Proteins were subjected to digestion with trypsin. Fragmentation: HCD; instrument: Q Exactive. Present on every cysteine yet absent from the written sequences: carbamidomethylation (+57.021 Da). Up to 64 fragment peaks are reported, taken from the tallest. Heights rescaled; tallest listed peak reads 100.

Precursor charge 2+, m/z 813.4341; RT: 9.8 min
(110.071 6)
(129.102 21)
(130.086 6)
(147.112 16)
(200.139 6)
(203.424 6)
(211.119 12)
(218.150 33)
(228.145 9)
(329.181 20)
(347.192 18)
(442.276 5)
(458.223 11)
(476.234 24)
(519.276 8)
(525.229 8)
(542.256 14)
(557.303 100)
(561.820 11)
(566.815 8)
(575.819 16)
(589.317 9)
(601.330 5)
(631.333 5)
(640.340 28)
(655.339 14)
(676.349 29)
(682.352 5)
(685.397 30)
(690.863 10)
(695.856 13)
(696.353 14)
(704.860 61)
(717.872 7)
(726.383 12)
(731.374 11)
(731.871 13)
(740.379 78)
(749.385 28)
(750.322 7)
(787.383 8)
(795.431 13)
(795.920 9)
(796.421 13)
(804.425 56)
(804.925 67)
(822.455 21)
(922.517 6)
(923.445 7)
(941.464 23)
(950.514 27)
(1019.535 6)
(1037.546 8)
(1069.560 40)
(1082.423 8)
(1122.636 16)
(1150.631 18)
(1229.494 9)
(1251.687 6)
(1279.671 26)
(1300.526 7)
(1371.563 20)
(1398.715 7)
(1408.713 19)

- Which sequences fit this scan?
  ARLTDKHQSIEEAK
Conf.: 99%
Other possibilities: none

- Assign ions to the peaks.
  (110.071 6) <imm(H)>
(129.102 21) <y1-H2O>
(130.086 6) <y1-NH3>
(147.112 16) <y1>
(200.139 6) <y2-H2O>
(203.424 6) <?>
(211.119 12) <b2-NH3>
(218.150 33) <y2>
(228.145 9) <b2>
(329.181 20) <y3-H2O>
(347.192 18) <y3>
(442.276 5) <b4>
(458.223 11) <y4-H2O>
(476.234 24) <y4>
(519.276 8) <b9++>
(525.229 8) <?>
(542.256 14) <?>
(557.303 100) <b5>
(561.820 11) <?>
(566.815 8) <b10-H2O++>
(575.819 16) <b10++>
(589.317 9) <y5>
(601.330 5) <?>
(631.333 5) <b11-H2O++>
(640.340 28) <b11++>
(655.339 14) <?>
(676.349 29) <y6>
(682.352 5) <?>
(685.397 30) <b6>
(690.863 10) <y12-H2O++>
(695.856 13) <b12-H2O++>
(696.353 14) <b12-NH3++>
(704.860 61) <b12++>
(717.872 7) <?>
(726.383 12) <?>
(731.374 11) <b13-H2O++>
(731.871 13) <b13-NH3++>
(740.379 78) <b13++>
(749.385 28) <?>
(750.322 7) <?>
(787.383 8) <y7-NH3>
(795.431 13) <?>
(795.920 9) <?>
(796.421 13) <?>
(804.425 56) <?>
(804.925 67) <parent-NH3++>
(822.455 21) <b7>
(922.517 6) <a8>
(923.445 7) <?>
(941.464 23) <y8>
(950.514 27) <b8>
(1019.535 6) <b9-H2O>
(1037.546 8) <b9>
(1069.560 40) <y9>
(1082.423 8) <?>
(1122.636 16) <a10>
(1150.631 18) <b10>
(1229.494 9) <?>
(1251.687 6) <?>
(1279.671 26) <b11>
(1300.526 7) <?>
(1371.563 20) <?>
(1398.715 7) <y12>
(1408.713 19) <b12>

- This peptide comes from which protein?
  Rho-associated protein kinase 1 (ROCK1, Q13464), residues 696 to 709.

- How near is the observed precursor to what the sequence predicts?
  The calculated m/z is 813.4339, so the error is +0.2 ppm.